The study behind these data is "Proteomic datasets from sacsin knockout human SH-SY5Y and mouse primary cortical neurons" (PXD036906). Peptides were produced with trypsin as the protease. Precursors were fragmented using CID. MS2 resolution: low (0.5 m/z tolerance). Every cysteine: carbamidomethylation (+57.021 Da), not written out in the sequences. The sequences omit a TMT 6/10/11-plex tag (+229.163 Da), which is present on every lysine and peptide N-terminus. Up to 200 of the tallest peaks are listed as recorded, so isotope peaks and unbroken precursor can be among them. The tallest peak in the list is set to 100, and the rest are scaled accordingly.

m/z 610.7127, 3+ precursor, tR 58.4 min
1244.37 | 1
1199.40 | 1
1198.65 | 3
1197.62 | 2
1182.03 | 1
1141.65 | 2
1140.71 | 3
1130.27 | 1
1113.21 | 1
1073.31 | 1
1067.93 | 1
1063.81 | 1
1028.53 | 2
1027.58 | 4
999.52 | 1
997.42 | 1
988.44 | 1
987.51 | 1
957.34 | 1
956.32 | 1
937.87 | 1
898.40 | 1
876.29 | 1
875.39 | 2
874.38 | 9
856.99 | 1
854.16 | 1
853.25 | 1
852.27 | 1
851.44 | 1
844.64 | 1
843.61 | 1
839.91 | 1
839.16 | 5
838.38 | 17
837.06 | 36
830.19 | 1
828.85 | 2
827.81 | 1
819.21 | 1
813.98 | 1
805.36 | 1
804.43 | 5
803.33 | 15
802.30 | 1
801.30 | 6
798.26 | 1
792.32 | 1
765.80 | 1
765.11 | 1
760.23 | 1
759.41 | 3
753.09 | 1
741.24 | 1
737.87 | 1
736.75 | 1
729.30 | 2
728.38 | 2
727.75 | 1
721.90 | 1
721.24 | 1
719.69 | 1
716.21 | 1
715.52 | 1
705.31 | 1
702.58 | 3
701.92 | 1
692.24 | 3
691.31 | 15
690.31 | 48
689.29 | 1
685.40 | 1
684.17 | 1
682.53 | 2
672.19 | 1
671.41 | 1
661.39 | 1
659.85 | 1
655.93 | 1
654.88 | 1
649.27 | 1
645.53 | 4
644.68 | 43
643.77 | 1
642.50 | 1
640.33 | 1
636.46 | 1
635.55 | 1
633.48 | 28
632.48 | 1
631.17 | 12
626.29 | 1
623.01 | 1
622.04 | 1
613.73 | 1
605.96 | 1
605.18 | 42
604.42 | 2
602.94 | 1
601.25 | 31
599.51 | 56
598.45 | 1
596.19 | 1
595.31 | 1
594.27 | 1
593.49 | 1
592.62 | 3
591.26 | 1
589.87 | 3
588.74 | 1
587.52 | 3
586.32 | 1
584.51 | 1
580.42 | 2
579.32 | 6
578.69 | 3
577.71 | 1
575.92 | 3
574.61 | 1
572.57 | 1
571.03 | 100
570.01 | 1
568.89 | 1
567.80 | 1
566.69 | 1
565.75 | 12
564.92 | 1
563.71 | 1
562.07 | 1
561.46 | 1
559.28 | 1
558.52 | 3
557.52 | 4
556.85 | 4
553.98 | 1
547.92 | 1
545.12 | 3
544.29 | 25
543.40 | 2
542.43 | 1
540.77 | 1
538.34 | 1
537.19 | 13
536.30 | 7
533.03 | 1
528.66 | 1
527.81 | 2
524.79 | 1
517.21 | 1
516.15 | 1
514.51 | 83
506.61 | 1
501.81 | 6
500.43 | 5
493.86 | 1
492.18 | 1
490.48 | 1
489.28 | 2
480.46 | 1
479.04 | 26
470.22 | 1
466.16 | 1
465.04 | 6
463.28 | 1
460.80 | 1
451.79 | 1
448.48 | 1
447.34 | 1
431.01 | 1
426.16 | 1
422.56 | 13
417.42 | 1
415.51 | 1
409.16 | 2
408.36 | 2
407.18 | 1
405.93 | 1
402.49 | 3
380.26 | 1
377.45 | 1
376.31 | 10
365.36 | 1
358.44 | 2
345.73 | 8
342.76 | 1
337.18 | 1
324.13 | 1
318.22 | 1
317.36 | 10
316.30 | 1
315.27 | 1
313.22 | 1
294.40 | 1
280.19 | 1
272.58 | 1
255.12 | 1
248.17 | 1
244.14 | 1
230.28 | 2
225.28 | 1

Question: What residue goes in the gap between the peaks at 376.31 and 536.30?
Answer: They sit 159.99 apart, and that matches cysteine (C) with carbamidomethylation (residue mass 160.03).

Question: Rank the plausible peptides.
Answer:
1) KQQLAIGPCK (confidence 99%)

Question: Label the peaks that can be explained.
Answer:
376.31 y1+
536.30 y2+
633.48 y3+
317.36 y3++
690.31 y4+
345.73 y4++
803.33 y5+
402.49 y5++
874.38 y6+
587.52 b1+
422.56 b3++
479.04 b4++
1027.58 b5+
514.51 b5++
1140.71 b6+
571.03 b6++
599.51 b7++
377.45 y1+ isotope
691.31 y4+ isotope
804.43 y5+ isotope
875.39 y6+ isotope
1028.53 b5+ isotope
1141.65 b6+ isotope